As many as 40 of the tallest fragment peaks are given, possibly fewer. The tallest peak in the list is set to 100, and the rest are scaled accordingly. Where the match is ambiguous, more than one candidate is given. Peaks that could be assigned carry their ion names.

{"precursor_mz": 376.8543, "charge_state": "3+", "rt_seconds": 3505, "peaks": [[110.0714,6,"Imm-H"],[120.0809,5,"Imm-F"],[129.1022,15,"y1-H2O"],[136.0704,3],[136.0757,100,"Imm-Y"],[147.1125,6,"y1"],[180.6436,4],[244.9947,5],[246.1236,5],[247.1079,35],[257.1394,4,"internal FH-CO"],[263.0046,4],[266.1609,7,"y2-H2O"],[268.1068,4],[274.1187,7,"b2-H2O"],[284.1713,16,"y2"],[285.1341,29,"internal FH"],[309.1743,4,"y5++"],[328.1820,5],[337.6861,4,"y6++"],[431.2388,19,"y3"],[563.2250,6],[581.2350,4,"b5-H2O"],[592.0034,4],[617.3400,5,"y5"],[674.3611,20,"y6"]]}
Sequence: QYYGSVFHK
Probability: 0.99
PTMs: none
Monoisotopic mass: 1127.5400 Da
Error: +1.0 ppm
Matched intensity: 77%
Cleavages seen: 5 of 8
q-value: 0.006
Observed mass: 1127.541 Da
Order not shown by the fragments: Q1-Y3, S5-V6

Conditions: The sample under study is from Stylophora pistillata. Experimental condition: material: skeleton (cleaned skeletal powder); treatment: BS3 cross-linking; extract: EDTA-soluble skeletal organic matrix. Peptides were produced with trypsin as the protease. Acquired on Q Exactive HF.